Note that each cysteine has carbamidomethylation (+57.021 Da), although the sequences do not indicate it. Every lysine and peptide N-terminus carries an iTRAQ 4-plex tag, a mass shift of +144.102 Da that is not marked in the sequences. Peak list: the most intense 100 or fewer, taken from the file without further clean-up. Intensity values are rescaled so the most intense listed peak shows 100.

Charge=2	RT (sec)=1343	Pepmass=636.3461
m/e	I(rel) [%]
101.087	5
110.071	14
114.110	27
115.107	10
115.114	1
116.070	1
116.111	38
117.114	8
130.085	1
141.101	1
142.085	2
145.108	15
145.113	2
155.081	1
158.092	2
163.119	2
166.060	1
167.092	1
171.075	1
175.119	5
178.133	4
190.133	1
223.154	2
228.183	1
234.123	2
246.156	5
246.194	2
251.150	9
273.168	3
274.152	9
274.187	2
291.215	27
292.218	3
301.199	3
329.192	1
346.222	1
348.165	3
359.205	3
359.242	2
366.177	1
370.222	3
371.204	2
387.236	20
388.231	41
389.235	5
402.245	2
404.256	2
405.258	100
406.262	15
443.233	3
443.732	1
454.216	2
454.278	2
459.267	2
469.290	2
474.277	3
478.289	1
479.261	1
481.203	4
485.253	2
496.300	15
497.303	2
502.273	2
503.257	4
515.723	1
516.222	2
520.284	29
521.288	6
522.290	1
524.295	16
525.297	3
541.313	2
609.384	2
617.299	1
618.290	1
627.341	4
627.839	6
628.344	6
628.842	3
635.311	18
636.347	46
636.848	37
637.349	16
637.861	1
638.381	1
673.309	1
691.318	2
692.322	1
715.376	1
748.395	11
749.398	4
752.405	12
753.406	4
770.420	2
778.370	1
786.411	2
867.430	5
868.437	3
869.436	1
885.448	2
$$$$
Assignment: ELHLDN[+0.9840]NK (prob. 98%)
Mods: deamidation on N6
Formula: C49[13C]6H90N14[15N]2O18
Monoisotopic mass: 1270.6761 Da
Precursor mass error: +1.2 ppm
Intensity explained: 83%
Backbone bonds with an ion: 6 of 7
Measured neutral mass: 1270.678 Da
Marked peaks:
ion	m/z
Imm-H	110.071
reporter	114.110
reporter	115.107
reporter	115.114
reporter	116.111
reporter	117.114
whole tag	145.108
internal LH-CO	223.154
a1	246.156
internal LH	251.150
b1	274.152
y1-NH3	274.187
y1	291.215
y1 isotope	292.218
a2	359.242
internal HLD	366.177
b2	387.236
y2-NH3	388.231
y2-NH3 isotope	389.235
y2	405.258
y2 isotope	406.262
y6 2+	443.233
y6 2+ isotope	443.732
internal LHLD	479.261
internal HLDN[+0.9840]	481.203
a3	496.300
a3 isotope	497.303
y3-H2O	502.273
y3-NH3	503.257
y3	520.284
y3 isotope	521.288
y3 2nd isotope	522.290
b3	524.295
b3 isotope	525.297
y4-H2O	617.299
y4-NH3	618.290
parent-H2O 2+	627.341
parent 2+	636.347
parent 2+ isotope	636.848
parent 2+ 2nd isotope	637.349
y5	748.395
y5 isotope	749.398
b5	752.405
b5 isotope	753.406
b6	867.430
b6 isotope	868.437
b6 2nd isotope	869.436
y6	885.448

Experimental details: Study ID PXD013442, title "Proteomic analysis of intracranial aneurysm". Sample species: Homo sapiens. Sample details: material: brain vessel tissue; groups in itraq mix: control and three intracranial aneurysm subgroups (pooled). Proteins were digested with trypsin. MS instrument: LTQ Orbitrap | fragmentation: HCD.